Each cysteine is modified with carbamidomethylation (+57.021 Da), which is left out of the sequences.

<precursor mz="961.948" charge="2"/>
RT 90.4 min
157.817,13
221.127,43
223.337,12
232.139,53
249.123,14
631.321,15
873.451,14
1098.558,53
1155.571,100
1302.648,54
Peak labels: y2 +GR 232.139; y7 631.321; y9 +LE 873.451; y11 +PQ 1098.558; y12 +G 1155.571; y13 +F 1302.648; b2 +TF 249.123; a2 221.127
Proposed sequence: TFEDQFGPQLEAAAADGR
Conf.: probable
Not ruled out: none in contention
Modified residues: none | Elemental formula: C83H123N23O30 | Calculated monoisotopic mass: 1921.8806 Da | Share of listed intensity explained: 93% | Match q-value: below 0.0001 | Observed mass: 1921.881 Da

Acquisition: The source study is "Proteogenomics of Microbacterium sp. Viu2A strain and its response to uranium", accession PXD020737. Organism of origin: Microbacterium sp. Recorded for this sample: strain: Viu2A. Proteins were digested with trypsin. Which instrument? Q Exactive HF.